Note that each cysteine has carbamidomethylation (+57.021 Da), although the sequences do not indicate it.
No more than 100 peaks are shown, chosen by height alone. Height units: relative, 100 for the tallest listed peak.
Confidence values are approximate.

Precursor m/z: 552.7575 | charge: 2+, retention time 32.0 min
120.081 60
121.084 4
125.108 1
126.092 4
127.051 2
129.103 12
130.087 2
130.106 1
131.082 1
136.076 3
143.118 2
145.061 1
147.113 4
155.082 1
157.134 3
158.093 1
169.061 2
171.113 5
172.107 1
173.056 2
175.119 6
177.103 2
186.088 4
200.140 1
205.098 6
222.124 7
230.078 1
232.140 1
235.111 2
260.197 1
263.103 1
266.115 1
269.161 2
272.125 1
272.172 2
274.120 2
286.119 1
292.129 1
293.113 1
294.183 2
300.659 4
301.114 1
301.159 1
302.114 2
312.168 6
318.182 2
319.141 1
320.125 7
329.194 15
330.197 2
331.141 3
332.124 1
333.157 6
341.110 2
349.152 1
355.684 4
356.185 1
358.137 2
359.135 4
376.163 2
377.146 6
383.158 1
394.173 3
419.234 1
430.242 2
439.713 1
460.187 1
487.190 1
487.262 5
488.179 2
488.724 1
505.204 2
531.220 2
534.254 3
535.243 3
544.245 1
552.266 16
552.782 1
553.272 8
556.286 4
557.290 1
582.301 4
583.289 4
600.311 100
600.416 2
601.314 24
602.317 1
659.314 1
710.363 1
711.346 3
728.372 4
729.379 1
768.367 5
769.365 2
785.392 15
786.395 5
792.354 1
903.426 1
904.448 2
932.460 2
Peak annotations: 175.119 y1 +R; 232.140 y2 +G; 329.194 y3 +P; 430.242 y4 +T; 487.262 y5 +G; 600.311 y6 +P(ox); 300.659 y6^2; 728.372 y7 +Q; 785.392 y8 +G; 932.460 y9 +F; 173.056 b2 +GD; 320.125 b3 +F; 377.146 b4 +G; 505.204 b5 +Q; 158.093 y1-17; 312.168 y3-17; 582.301 y6-18; 583.289 y6-17; 710.363 y7-18; 711.346 y7-17; 355.684 y7-18^2; 768.367 y8-17; 302.114 b3-18; 359.135 b4-18; 487.190 b5-18; 488.179 b5-17; 145.061 a2; 292.129 a3; 349.152 a4; 544.245 parent-17^2; 155.082 int(PG); 177.103 int(FG-28); 186.088 int(GQ); 205.098 int(FG); 263.103 int(DF); 272.125 int(P(ox)GT); 333.157 int(FGQ); 120.081 F immonium; 121.084 F immonium isotope; 301.159 y6^2 isotope; 330.197 y3 isotope; 356.185 y7-18^2 isotope; 601.314 y6 isotope; 602.317 y6 2nd isotope; 729.379 y7 isotope; 769.365 y8-17 isotope; 786.395 y8 isotope
Candidates: {"GDFGQP(ox)GTPGR": "good"}
PTMs: oxidation on P6
Chemical formula: C46H69N15O17
Calculated monoisotopic mass: 1103.4996 Da
Matched intensity: 71%
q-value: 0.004
From protein: Collagen IV NC1 domain-containing protein (A0A8R2LTC3)
Precursor neutral mass: 1103.500 Da
Order not shown by the fragments: G1-D2

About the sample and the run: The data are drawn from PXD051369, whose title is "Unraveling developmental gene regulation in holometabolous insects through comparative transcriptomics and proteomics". Material from Bombyx mori was analysed. Proteolysis: trypsin. How were the spectra acquired? On Orbitrap Exploris 480, using HCD.